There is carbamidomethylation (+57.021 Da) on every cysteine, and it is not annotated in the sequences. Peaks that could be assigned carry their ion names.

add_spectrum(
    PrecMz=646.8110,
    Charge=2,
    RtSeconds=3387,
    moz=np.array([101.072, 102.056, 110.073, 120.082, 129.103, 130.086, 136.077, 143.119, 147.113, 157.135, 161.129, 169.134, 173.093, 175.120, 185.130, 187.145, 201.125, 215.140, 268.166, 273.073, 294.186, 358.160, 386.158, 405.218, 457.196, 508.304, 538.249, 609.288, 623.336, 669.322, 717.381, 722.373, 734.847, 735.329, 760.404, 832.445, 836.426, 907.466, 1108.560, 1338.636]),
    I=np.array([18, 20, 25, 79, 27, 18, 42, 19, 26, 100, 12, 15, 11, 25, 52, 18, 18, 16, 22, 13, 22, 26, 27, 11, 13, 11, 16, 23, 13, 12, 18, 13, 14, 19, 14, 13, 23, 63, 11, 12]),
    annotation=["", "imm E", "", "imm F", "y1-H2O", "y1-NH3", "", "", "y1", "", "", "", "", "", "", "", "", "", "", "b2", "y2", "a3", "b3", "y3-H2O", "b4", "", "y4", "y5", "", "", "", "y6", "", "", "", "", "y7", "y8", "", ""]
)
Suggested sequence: [Formyl]-EDIANLADEFK
How sure: 90%
Other candidates: -
Mods: formylation on the N-terminus; Elemental formula: C56H85N13O22; Error: +11.0 ppm; Intensity explained: 44%; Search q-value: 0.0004; Residues the ladder does not order: E1-D2, D8-E9

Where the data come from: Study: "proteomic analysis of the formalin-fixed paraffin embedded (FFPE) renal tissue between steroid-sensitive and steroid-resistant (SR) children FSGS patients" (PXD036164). Organism of origin: Homo sapiens. The enzyme used for digestion was trypsin. Precursors were fragmented using HCD; instrument: Q Exactive HF.